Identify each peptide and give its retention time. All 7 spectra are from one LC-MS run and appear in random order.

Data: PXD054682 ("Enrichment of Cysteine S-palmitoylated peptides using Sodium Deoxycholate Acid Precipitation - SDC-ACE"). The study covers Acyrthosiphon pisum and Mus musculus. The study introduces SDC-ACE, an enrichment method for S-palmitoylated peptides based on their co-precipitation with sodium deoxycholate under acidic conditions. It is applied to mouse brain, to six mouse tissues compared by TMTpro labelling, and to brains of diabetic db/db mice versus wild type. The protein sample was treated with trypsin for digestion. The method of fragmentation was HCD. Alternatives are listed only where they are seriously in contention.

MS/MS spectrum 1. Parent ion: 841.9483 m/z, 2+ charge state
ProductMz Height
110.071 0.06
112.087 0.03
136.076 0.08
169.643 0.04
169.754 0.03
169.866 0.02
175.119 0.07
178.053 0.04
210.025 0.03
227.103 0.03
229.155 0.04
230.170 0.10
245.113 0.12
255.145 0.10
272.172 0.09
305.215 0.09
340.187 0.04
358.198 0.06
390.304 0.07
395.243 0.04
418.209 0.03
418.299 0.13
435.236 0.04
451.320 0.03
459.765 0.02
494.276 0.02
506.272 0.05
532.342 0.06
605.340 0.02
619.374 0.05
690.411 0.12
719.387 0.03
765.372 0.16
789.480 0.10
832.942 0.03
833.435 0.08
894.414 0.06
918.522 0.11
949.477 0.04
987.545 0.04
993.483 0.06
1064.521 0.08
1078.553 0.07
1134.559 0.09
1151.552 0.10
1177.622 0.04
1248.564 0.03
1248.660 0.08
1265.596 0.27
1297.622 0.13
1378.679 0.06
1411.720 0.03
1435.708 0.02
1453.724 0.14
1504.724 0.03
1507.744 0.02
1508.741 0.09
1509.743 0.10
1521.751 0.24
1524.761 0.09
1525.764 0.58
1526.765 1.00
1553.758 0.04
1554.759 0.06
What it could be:
1. [TMTpro]-LNSAVEC[Carbamidomethyl]VAYPR (very strong)
Annotated peaks:
imm. R-NH3 112.087
imm. Y 136.076
y1 175.119
y2-NH3 255.145
y2 272.172
tag ion 305.215
a1 390.304
y3-NH3 418.209
b1 418.299
y3 435.236
y4 506.272
b2 532.342
y5 605.340
b3 619.374
b4 690.411
y6 765.372
b5 789.480
p-H2O++ 832.942
p-NH3++ 833.435
y7 894.414
b6 918.522
y8 993.483
y9 1064.521
b7 1078.553
y10 1151.552
b8 1177.622
y11-NH3 1248.564
b9 1248.660
y11 1265.596
b10 1411.720
RT (min): 66.8

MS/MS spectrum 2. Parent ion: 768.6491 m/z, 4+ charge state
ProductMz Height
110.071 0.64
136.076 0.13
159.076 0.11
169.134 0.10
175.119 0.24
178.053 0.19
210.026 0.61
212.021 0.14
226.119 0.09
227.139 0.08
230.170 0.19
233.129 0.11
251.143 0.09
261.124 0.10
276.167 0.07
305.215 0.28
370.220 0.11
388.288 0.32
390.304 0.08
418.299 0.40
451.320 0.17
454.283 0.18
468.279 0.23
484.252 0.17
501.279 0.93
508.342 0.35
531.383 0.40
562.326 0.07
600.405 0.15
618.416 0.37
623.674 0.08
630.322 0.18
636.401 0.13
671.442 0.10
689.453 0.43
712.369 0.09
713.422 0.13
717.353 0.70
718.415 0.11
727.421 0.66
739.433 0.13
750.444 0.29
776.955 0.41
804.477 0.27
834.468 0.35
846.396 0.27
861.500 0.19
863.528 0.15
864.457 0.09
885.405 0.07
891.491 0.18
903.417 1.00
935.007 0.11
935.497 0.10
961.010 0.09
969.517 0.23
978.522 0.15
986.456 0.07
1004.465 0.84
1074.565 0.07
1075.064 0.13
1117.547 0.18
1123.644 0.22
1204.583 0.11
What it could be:
1. [TMTpro]-IISANGC[Carbamidomethyl]K[TMTpro]VDNSSLTGESEPQTR (strong)
Annotated peaks:
int. SA 159.076
y1 175.119
int. PQ 226.119
y4++ 251.143
y2 276.167
tag ion 305.215
a1 390.304
b1 418.299
y4-NH3 484.252
y4 501.279
b2 531.383
b3-H2O 600.405
b3 618.416
y5 630.322
b4-H2O 671.442
b4 689.453
y6 717.353
b8-NH3++ 718.415
y7 846.396
y8-H2O 885.405
y8 903.417
b13-NH3++ 969.517
y9-H2O 986.456
y9 1004.465
y10 1117.547
y11 1204.583
RT (min): 64.1

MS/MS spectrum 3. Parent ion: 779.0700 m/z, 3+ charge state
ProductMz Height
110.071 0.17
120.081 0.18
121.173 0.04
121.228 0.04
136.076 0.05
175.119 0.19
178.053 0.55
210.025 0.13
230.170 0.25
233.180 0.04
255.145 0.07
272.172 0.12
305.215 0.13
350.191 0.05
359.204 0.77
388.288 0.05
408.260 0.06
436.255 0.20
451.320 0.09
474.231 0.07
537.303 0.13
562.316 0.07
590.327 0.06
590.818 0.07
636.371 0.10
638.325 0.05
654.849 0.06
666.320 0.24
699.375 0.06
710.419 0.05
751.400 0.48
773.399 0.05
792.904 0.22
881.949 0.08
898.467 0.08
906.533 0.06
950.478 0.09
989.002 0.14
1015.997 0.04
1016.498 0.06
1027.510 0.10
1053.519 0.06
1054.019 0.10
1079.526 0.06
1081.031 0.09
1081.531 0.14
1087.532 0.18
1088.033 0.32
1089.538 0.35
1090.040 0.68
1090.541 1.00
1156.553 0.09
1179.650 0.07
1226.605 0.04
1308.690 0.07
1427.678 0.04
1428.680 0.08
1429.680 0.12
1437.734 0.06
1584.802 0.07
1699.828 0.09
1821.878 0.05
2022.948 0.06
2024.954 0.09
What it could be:
1. [TMTpro]-MTVDFEEC[Carbamidomethyl]LK[TMTpro]DSPR (very strong)
Annotated peaks:
imm. F 120.081
y1 175.119
y2-NH3 255.145
y2 272.172
tag ion 305.215
y3 359.204
a1 408.260
b1 436.255
y4 474.231
b2 537.303
y7++ 590.327
b3 636.371
y8++ 654.849
b4 751.400
p-NH3+++ 773.399
y10++ 792.904
b5 898.467
y5 906.533
y13++ 950.478
b11++ 989.002
b6 1027.510
b7 1156.553
y7 1179.650
y8 1308.690
y9 1437.734
y10 1584.802
y11 1699.828
RT (min): 75.7

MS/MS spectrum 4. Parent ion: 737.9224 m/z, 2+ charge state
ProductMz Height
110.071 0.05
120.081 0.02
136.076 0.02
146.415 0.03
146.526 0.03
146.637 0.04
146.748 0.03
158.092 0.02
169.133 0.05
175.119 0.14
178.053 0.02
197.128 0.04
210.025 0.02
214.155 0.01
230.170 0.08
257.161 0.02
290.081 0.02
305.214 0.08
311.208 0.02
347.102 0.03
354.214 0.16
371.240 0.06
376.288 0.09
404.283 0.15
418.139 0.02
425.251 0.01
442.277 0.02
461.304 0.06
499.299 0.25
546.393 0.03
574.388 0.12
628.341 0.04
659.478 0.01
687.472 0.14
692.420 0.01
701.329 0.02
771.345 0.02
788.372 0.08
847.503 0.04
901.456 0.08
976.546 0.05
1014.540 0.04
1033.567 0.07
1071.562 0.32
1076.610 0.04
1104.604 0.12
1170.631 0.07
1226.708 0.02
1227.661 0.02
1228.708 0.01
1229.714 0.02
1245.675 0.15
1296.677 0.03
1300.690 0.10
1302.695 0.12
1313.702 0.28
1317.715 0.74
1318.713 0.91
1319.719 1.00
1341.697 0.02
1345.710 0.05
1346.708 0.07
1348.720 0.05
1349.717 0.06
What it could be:
1. [TMTpro]-VGLIC[Carbamidomethyl]EGAPVR (very strong)
Annotated peaks:
y1-NH3 158.092
y1 175.119
y2-NH3 257.161
tag ion 305.214
int. C[Carbamidomethyl]EG 347.102
y3-NH3 354.214
y3 371.240
a1 376.288
b1 404.283
int. C[Carbamidomethyl]EGA 418.139
y4-NH3 425.251
y4 442.277
b2 461.304
y5 499.299
a3 546.393
b3 574.388
y6 628.341
a4 659.478
b4 687.472
y7-NH3 771.345
y7 788.372
b5 847.503
y8 901.456
b6 976.546
y9 1014.540
b7 1033.567
y10 1071.562
a8 1076.610
b8 1104.604
RT (min): 67.1

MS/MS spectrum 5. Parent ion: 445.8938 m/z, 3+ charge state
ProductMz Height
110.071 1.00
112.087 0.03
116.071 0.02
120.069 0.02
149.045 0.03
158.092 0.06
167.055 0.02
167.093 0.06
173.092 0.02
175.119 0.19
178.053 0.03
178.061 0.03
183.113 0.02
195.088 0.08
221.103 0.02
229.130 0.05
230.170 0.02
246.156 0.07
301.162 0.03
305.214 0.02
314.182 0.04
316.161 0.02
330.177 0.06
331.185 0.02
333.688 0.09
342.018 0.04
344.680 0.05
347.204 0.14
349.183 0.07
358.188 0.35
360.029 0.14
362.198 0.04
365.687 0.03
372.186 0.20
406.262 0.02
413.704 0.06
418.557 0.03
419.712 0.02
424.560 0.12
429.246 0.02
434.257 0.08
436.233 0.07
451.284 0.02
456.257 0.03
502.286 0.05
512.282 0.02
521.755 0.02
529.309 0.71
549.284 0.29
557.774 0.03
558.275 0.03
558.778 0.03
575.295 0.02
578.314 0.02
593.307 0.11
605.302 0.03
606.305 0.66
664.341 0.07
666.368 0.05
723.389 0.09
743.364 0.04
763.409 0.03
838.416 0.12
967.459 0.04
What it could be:
1. [TMTpro]-EDGHM[Oxidation]VTAR (very strong)
Annotated peaks:
imm. H 110.071
imm. R-NH3 112.087
y1-NH3 158.092
int. GH-CO 167.093
int. TA 173.092
y1 175.119
int. GH 195.088
y2-NH3 229.130
y2 246.156
tag ion 305.214
y3-NH3 330.177
y6-CH4SO++ 333.688
y3 347.204
y6++ 365.687
b4++ 372.186
a1 406.262
p-CH4SO+++ 424.560
y4-NH3 429.246
b1 434.257
y5-CH4SO 529.309
b2 549.284
y5-H2O 575.295
a3 578.314
y5 593.307
b3 606.305
y6-CH4SO 666.368
y7-CH4SO 723.389
b4 743.364
y8-CH4SO 838.416
RT (min): 25.9

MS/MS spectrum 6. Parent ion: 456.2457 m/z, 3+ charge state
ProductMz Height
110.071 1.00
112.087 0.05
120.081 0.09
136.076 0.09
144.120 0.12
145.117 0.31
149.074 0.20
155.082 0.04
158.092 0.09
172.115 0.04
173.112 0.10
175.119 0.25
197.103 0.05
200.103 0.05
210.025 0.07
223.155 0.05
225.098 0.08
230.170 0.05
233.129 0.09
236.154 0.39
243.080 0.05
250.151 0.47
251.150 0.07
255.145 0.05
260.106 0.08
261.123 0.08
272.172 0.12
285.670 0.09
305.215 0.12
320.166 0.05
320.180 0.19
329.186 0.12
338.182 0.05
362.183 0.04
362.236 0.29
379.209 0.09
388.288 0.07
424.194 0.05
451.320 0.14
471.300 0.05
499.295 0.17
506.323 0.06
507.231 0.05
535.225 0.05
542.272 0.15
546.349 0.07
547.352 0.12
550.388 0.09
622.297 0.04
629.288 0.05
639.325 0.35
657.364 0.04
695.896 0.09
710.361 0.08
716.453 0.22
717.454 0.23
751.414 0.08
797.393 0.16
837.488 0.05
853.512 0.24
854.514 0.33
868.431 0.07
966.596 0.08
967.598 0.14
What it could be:
1. [TMTpro]-GHASAPYFGR (very strong)
Annotated peaks:
imm. H 110.071
imm. R-NH3 112.087
imm. F 120.081
imm. Y 136.076
y1-NH3 158.092
y1 175.119
int. PY-CO 233.129
b2++ 250.151
int. PY 261.123
b3++ 285.670
tag ion 305.215
y5++ 320.166
b4-H2O++ 320.180
b4++ 329.186
y3-NH3 362.183
b1 362.236
y3 379.209
a2 471.300
b2 499.295
y4 542.272
y5-NH3 622.297
y5 639.325
b4 657.364
y6 710.361
y7 797.393
y8 868.431
RT (min): 44.9

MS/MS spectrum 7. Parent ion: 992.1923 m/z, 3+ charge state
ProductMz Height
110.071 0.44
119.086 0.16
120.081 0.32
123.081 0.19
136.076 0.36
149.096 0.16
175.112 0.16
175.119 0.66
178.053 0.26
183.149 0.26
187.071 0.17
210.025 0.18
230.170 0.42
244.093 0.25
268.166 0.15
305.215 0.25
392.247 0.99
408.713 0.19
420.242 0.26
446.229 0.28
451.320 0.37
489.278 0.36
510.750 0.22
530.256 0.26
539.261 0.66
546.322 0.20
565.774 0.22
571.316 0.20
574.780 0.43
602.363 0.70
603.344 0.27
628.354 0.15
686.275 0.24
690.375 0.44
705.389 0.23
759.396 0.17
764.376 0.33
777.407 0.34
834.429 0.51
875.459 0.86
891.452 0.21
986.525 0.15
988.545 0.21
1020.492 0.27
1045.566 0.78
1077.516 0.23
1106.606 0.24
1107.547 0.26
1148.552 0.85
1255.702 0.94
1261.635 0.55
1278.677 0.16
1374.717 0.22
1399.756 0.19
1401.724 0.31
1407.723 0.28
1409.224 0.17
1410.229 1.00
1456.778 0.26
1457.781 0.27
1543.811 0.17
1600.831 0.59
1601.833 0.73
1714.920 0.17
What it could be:
1. [TMTpro]-SPGGSSGGEGALIGSGGSPLGLGTDIGGSIR (strong)
Annotated peaks:
y1 175.119
int. GE 187.071
int. GGE 244.093
int. PLG 268.166
tag ion 305.215
b1 392.247
y5 489.278
b3 546.322
y12-NH3++ 571.316
y6 602.363
b4 603.344
y13++ 628.354
b5 690.375
b6-H2O 759.396
b6 777.407
b7 834.429
y9 875.459
b8 891.452
y10 988.545
b9 1020.492
y11 1045.566
b10 1077.516
b11 1148.552
y13 1255.702
b12 1261.635
b13 1374.717
y15 1399.756
y16 1456.778
y16 isotope 1457.781
y17 1543.811
y18 1600.831
y18 isotope 1601.833
RT (min): 83.8